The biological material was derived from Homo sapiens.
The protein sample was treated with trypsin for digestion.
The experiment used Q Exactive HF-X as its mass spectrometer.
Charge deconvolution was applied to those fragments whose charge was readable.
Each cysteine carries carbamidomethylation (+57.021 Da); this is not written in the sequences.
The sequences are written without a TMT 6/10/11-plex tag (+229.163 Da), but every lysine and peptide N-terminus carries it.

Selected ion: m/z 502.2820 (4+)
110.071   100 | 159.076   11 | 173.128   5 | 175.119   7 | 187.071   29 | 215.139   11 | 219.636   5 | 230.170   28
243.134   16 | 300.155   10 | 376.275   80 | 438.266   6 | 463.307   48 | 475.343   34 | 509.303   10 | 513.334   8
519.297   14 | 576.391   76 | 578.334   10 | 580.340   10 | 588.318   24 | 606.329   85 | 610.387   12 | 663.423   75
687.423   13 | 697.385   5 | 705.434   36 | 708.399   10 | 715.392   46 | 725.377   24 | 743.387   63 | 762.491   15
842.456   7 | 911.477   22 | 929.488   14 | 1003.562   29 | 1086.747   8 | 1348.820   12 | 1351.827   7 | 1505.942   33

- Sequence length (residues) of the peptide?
  Number of residues: 15.

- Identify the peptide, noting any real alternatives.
    AHAAQVTCVAASPHK (0.99)

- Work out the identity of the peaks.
  imm H at 110.071, y1 at 376.275, cleaved tag at 230.170, y3 at 610.387, b4 at 580.340, b3 at 509.303, b5 at 708.399, y2 at 513.334, b2 at 438.266, b2 2+ at 219.636

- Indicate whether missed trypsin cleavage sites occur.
  Missed sites: 0.

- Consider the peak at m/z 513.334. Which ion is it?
  What appears at m/z 513.334 is y2, namely the last 2 residues (HK), charge 1+.